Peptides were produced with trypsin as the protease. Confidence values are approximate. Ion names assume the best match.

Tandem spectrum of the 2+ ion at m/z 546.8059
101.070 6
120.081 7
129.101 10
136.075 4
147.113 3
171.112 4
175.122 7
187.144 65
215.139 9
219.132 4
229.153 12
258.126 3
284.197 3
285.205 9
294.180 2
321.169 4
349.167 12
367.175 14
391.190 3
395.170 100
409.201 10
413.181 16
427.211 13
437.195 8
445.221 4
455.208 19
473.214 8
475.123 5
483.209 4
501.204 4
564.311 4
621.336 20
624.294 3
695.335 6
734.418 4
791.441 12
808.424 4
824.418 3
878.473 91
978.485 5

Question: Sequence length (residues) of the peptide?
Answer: It has 10 residues.

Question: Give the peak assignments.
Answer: 878.473 -> y8; 187.144 -> a2; 621.336 -> y5; 791.441 -> y7; 215.139 -> b2; 120.081 -> imm. F; 175.122 -> y1; 734.418 -> y6; 564.311 -> y4; 171.112 -> internal GI

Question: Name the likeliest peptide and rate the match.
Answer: {"TISGIGFIER": 0.98}

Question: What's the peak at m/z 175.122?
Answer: For m/z 175.122, the assignment is y1: the last residue (R), charge 1+.

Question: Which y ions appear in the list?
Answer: y1, y4, y5, y6, y7 and y8.